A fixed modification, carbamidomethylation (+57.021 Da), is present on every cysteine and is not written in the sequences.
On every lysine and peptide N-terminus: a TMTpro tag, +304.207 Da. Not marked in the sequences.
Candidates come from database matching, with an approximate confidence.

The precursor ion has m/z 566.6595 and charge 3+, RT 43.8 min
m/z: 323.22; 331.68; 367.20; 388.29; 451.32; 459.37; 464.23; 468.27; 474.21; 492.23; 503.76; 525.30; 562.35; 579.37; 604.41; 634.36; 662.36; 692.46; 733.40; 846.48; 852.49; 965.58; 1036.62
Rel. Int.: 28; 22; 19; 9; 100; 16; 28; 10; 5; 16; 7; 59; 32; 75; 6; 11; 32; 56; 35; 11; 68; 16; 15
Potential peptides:
1. YGHALCLQK, 99%
Elemental formula: C64[13C]14H126N16[15N]4O19S | Backbone bonds with an ion: 8 of 8 | Taxon: Homo sapiens | Measured neutral mass: 1696.957 Da | Stretches of unproven order: none
Annotated peaks: 451.32 (y1); 579.37 (y2); 692.46 (y3); 852.49 (y4); 965.58 (y5); 1036.62 (y6); 468.27 (b1); 525.30 (b2); 662.36 (b3); 331.68 (b3++); 733.40 (b4); 367.20 (b4++); 846.48 (b5); 503.76 (b6++); 562.35 (y2-NH3); 634.36 (a3)

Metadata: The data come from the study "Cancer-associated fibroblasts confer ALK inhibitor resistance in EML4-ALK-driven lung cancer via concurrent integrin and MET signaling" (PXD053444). The sample was taken from Homo sapiens. Urea lysis, reduction/alkylation, Lys-C digestion, TMTpro 16-plex labelling, pooling, high-pH reversed-phase fractionation into 24 concatenated fractions; nanoLC C18 120-min gradient, Q Exactive HF-X, top-20 DDA. Experimental condition: run type: fraction series; extract: whole proteome (no phospho-enrichment); tmt channels: vehicle (DMSO) or ALK inhibitor (AL1), monoculture or coculture with fibroblasts, 4 replicates each; fraction: 22.